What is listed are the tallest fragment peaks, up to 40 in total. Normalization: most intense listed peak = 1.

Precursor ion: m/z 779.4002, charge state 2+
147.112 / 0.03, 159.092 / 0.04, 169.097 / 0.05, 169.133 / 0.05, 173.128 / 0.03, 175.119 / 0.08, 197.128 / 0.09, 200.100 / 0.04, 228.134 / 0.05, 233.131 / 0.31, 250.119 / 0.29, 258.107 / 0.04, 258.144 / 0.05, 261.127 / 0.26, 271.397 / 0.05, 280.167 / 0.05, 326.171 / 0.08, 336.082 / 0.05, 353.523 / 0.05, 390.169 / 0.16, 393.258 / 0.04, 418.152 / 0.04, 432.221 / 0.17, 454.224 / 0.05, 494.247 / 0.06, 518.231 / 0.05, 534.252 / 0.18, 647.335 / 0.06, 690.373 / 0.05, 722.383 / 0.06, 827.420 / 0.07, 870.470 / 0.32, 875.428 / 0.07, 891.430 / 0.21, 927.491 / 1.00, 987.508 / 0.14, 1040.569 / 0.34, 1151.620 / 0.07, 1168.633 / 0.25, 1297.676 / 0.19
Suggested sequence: M[Oxidation]LEQLGPELVQER
Estimated probability: 0.50
Competing matches: M[Oxidation]IEQLGPELVQER (0.50)
Mass alone cannot separate the I and L versions.
Peak identities (top candidate): {"y(1)": 175.119, "y(3)": 432.221, "y(7)": 870.470, "y(8)": 927.491, "y(9)": 1040.569, "y(10)": 1168.633, "y(11)": 1297.676, "b(2)": 261.127, "b(3)": 390.169, "b(4)": 518.231, "b(2)-64": 197.128, "b(3)-64": 326.171, "a(2)": 233.131, "internal VQ": 228.134, "internal EQ": 258.107}

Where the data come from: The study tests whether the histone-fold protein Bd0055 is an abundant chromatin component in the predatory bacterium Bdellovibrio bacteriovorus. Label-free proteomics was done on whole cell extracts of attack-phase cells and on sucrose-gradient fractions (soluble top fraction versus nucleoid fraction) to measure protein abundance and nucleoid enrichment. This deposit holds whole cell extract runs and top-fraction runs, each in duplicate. Sample conditions: organism: Bdellovibrio bacteriovorus; material: cells; extract: whole cell extract; method: Q Exactive, HCD, 120 min gradient. Enzymatic digestion was performed using trypsin. For these spectra the fragmentation method was HCD.